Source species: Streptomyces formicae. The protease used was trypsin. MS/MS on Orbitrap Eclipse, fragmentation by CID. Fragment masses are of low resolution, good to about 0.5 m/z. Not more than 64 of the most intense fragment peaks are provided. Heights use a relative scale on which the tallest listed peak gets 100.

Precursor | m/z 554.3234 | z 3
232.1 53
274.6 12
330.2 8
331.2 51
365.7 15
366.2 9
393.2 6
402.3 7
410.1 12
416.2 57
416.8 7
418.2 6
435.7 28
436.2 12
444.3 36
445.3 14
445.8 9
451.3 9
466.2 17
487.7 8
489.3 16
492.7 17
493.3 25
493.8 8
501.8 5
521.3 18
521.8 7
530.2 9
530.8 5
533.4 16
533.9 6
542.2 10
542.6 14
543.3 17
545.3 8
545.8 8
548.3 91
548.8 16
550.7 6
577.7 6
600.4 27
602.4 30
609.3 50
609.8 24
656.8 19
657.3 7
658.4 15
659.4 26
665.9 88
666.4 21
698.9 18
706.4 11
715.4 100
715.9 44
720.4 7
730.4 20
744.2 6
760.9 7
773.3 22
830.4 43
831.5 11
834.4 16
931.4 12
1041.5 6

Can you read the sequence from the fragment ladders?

Charge 3+ and m/z 554.3234 put the neutral mass of the precursor at 1659.948 Da.

In the y series, reading runs from the C-terminus and begins at water plus a proton (19.018):
y2 232.1: +213.1 = a mass that would fit G + R, or N + V
y3 331.2: +99.1 = V
y4 444.3: +113.1 = L/I
y5 543.3: +99.0 = V
y6 658.4: +115.1 = D
y7 773.3: +114.9 = D
y8 830.4: +57.1 = G
y9 931.4: +101.0 = T
From the end of the y ladder to the whole peptide (MH+): 729.6 = a gap (residues unknown)

From a start of one proton (1.007), the b ions read from the N-terminal end:
b2 489.3: +488.3 = a mass that would fit A + L/I, or P + S, after taking off the terminal +304.21
b3 602.4: +113.1 = L/I
b4 659.4: +57.0 = G
b5 730.4: +71.0 = A

The steps fix [gap 488.3]LGATGDDVLV[gap 213.1], where a mass stands for residues that they leave open. Each L may be isoleucine.

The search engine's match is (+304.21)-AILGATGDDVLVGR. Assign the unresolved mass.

- (+304.21)-AI: calculated 488.328, observed 488.3
- GR: calculated 213.123, observed 213.1
Total: 1659.948 Da calculated, 1659.948 Da from the precursor.

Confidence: 0.99
Identified fragments:
m/z 232.1: y2
m/z 331.2: y3
m/z 435.7: b7-H2O²⁺
m/z 444.3: y4
m/z 445.3: y4+i
m/z 466.2: y9²⁺
m/z 489.3: b2
m/z 501.8: y10²⁺
m/z 530.2: y11²⁺
m/z 543.3: y5
m/z 548.3: prec-H2O³⁺
m/z 550.7: b9-H2O²⁺
m/z 577.7: y12-H2O²⁺
m/z 600.4: b10-H2O²⁺
m/z 602.4: b3
m/z 609.3: b10²⁺
m/z 656.8: b11-H2O²⁺
m/z 658.4: y6
m/z 659.4: b4
m/z 665.9: b11²⁺
m/z 706.4: b12-H2O²⁺
m/z 715.4: b12²⁺
m/z 730.4: b5
m/z 744.2: b13²⁺
m/z 773.3: y7
m/z 830.4: y8
m/z 931.4: y9
m/z 1041.5: y11-H2O